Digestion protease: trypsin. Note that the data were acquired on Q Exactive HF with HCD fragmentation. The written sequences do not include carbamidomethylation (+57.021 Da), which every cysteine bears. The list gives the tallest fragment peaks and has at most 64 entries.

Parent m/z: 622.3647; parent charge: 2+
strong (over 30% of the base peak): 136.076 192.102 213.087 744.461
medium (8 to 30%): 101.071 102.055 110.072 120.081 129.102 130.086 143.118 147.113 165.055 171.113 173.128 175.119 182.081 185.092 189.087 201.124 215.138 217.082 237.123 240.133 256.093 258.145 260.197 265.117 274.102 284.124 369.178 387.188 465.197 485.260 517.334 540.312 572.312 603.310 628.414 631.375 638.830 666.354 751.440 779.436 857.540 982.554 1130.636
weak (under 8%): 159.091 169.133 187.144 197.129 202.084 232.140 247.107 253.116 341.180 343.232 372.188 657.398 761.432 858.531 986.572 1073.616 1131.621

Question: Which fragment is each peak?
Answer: 744.461 (y7), 171.113 (b2), 147.113 (y1), 857.540 (y8), 631.375 (y6), 260.197 (y2), 143.118 (a2), 129.102 (y1-H2O), 387.188 (b4), 256.093 (int. GSE-H2O), 258.145 (b3), 1130.636 (y11), 369.178 (b4-H2O), 130.086 (y1-NH3), 517.334 (y5), 102.055 (immonium E), 274.102 (int. GSE), 240.133 (b3-H2O), 372.188 (int. INSG), 1073.616 (y10)

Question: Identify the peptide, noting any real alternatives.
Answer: LGSEIINSGIIK
Est. probability: 99%

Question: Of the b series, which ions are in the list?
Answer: b2, b3 and b4.